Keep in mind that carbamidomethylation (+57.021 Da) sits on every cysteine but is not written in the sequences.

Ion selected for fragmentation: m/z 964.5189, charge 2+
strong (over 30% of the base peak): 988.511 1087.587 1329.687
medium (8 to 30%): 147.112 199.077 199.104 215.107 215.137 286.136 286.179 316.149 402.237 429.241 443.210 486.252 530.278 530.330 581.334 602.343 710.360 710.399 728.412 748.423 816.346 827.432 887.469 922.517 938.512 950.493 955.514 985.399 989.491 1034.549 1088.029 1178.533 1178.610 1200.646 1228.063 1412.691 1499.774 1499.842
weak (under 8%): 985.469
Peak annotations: 887.469 -> y7, 988.511 -> y8, 1087.587 -> y9, 1200.646 -> y10, 1329.687 -> y11, 215.137 -> b2, 429.241 -> b4, 486.252 -> b5, 581.334 -> b6-H2O, 710.360 -> b7-H2O, 922.517 -> b9-H2O, 955.514 -> prec-H2O 2+, 316.149 -> int TVD
Matches:
1) LTVDGIELVTEDLQVQR 0.99
Chemical formula: C83H142N22O30
Precursor error: -1.5 ppm
Explained intensity: 50%
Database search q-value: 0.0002
Neutral mass: 1927.023 Da
Stretches of unproven order: L1-T2, V3-D4, E11-R17

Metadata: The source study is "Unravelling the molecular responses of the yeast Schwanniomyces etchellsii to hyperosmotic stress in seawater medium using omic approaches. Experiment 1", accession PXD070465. The sample: organism: Schwanniomyces etchellsii; strain: CECT 11406; material: yeast cells. Digested with trypsin. Instrument = TripleTOF 6600+.